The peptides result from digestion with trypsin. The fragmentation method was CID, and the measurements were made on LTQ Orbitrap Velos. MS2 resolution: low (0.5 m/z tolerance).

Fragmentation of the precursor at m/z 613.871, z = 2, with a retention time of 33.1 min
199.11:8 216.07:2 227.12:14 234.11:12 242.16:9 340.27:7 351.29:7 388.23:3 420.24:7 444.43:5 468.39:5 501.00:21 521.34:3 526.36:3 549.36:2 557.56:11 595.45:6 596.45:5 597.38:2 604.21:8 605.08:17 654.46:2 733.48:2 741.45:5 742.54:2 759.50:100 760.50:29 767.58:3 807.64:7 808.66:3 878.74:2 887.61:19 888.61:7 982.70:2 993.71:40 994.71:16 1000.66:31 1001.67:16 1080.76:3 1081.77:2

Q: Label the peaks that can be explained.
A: 759.50 [y7], 993.71 [b9], 1000.66 [y9], 760.50 [y7 iso1], 501.00 [y9^2], 887.61 [y8], 605.08 [prec-H2O^2], 994.71 [b9 iso1], 1001.67 [y9 iso1], 227.12 [b2], 234.11 [y2], 557.56 [y10^2], 199.11 [a2], 340.27 [b3], 807.64 [b7], 420.24 [y4], 888.61 [y8 iso1], 468.39 [b4], 741.45 [y7-H2O], 444.43 [y8^2], 1080.76 [b10], 808.66 [b7 iso1], 1081.77 [b10 iso1], 878.74 [b8], 549.36 [y5], 982.70 [y9-H2O]

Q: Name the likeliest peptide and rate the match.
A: IILKPLEADSK (0.99)

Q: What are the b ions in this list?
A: b2, b3, b4, b7, b8, b9 and b10.

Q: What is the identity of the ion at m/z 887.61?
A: That peak, m/z 887.61, is y8: the last 8 residues (KPLEADSK), charge 1+.

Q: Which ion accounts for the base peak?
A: The ion at m/z 759.50 is y7, corresponding to the last 7 residues (PLEADSK), charge 1+.

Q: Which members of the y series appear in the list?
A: y2, y4, y5, y7, y8, y9 and y10.